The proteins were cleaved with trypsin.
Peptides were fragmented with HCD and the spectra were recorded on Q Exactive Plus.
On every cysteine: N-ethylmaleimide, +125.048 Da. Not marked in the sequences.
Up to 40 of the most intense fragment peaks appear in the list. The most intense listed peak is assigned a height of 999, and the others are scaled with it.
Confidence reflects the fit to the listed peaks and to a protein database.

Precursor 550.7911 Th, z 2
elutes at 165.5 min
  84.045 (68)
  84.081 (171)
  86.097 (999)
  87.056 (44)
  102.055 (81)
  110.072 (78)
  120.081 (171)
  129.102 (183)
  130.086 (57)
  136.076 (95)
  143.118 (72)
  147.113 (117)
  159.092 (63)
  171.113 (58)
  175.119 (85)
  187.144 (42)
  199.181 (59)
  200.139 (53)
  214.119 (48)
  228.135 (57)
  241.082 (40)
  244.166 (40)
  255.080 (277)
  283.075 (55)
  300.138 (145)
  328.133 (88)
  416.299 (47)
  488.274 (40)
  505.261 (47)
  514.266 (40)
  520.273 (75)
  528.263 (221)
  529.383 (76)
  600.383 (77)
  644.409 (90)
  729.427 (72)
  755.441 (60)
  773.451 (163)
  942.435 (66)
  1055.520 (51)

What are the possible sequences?
CVEDLLRK
Estimated confidence: 99%

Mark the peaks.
{"y1": 147.11, "y3": 416.30, "y4": 529.38, "y5": 644.41, "y6": 773.45, "b2": 328.13, "y1-H2O": 129.10, "y1-NH3": 130.09, "y6-H2O": 755.44, "a2": 300.14, "imm. E-H2O": 84.05, "imm. K-NH3": 84.08, "imm. L/I": 86.10, "imm. E": 102.06}

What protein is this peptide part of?
Pleckstrin homology domain-containing family F member 1 homolog (rush, O76902), residues 129 to 136.

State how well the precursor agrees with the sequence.
Calculation gives m/z 550.7921, hence an error of -1.8 ppm.

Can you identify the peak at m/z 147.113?
You are looking at y1 at m/z 147.113, which corresponds to the last residue (K), charge 1+.

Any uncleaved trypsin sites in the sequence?
Number missed: 1, directly after R7.